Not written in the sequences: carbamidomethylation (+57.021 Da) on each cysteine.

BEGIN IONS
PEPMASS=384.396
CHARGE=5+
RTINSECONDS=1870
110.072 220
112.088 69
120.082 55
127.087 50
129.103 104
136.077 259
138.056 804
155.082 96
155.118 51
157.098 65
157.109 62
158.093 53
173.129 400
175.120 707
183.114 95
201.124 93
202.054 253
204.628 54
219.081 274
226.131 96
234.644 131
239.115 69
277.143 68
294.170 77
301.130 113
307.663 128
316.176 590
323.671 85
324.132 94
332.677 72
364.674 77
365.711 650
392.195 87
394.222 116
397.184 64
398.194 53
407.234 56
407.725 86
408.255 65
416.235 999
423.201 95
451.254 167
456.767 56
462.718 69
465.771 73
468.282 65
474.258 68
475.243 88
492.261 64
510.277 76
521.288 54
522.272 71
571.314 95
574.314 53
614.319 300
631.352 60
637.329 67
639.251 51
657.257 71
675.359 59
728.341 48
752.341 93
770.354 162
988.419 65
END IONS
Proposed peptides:
#1 AM[Oxidation]LGTHTMEVTVYHRR - 99%
Calculated monoisotopic mass: 1916.9349 Da; Share of listed intensity explained: 67%; Bond coverage: 8 of 15; Source protein: Melanocyte protein PMEL (PMEL, P40967); Taxon: Homo sapiens
What each peak is:
416.235 → y6^2+
175.120 → y1
365.711 → y5^2+
316.176 → y4^2+
173.129 → internal VT-CO
614.319 → y4-NH3
219.081 → b2
136.077 → Imm-Y
110.072 → Imm-H
451.254 → y3-NH3
234.644 → y3^2+
307.663 → y4-NH3^2+
301.130 → internal YH
226.131 → y3-NH3^2+
155.082 → b2-CH4SO
183.114 → internal VT-H2O
201.124 → internal VT
407.725 → y6-NH3^2+
294.170 → internal HR
364.674 → b7^2+
465.771 → y7^2+
239.115 → internal TH
112.088 → Imm-R-NH3
637.329 → y10-H2O^2+
468.282 → y3
988.419 → b9
397.184 → internal GTHT
157.109 → y1-H2O
631.352 → y4
456.767 → y7-H2O^2+
407.234 → y6-H2O^2+
521.288 → y8-H2O^2+
158.093 → y1-NH3
728.341 → b7

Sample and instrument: organism=Homo sapiens. The digesting enzyme was trypsin. For these spectra the fragmentation method was HCD.